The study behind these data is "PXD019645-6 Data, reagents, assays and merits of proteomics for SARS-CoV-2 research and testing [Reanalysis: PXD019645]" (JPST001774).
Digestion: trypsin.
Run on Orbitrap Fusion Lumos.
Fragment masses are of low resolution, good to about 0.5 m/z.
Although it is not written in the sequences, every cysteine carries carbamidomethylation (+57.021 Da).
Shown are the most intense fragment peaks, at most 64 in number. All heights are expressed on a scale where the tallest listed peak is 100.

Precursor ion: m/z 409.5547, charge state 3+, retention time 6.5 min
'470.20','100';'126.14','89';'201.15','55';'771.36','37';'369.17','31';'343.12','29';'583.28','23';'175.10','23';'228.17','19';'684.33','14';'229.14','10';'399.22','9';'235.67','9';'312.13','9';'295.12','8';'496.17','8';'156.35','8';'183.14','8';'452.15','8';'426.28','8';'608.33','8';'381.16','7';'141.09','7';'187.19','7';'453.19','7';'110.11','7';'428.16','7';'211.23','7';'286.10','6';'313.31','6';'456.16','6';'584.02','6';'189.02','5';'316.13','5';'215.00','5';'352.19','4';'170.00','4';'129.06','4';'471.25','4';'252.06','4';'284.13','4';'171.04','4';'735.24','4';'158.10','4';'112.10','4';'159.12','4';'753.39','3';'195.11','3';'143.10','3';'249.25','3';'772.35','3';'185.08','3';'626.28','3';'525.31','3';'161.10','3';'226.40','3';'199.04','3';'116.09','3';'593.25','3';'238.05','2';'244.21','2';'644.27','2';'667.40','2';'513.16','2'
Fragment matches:
ion	m/z
y1	175.10
y2	312.13
y3	369.17
y4	470.20
y4^2	235.67
y5^2	286.10
y6	684.33
y6^2	343.12
y7	771.36
b4	456.16
y2-17	295.12
y4-18	452.15
immonium H	110.11
y4 M+1	471.25
y7 M+1	772.35
Potential peptides:
- EKTPSLTTGHR (confidence 80%)
- EKTPSTLTGHR (confidence 20%)
Measured neutral mass: 1225.642 Da